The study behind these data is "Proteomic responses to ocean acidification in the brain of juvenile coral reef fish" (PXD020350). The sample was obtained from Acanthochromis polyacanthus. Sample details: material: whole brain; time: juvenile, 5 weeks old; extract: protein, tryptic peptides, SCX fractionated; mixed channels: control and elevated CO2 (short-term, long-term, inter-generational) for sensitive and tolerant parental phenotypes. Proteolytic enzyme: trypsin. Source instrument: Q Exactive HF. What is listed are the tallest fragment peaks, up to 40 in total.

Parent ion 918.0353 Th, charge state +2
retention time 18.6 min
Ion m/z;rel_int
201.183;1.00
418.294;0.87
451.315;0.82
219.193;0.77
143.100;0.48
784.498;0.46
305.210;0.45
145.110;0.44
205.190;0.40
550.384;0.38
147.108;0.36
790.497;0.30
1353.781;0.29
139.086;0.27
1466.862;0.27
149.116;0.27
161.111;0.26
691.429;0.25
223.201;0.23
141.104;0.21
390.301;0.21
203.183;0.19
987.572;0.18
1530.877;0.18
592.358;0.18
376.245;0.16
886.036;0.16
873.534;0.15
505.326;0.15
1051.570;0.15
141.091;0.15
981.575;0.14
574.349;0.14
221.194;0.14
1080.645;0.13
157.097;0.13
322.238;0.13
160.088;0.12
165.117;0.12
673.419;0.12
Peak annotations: intact tag (305.210); a1 (390.301); b1 (418.294); y1 (451.315); b2 (505.326); y2 (550.384); b3-H2O (574.349); b3 (592.358); b4-H2O (673.419); b4 (691.429); y4 (784.498); b5 (790.497); b6-CH4SO (873.534); precursor-CH4SO²⁺ (886.036); y6-CH4SO (981.575); b7-CH4SO (987.572); b7 (1051.570); y7-CH4SO (1080.645); y10-CH4SO (1353.781)
Plausible peptides: {"(itraq8)-ISSVVM(ox)NPHVK(itraq8)": "99%"}
Mods: an iTRAQ 8-plex tag on the N-terminus, oxidation on M6 and an iTRAQ 8-plex tag on K11 | Observed mass: 1834.056 Da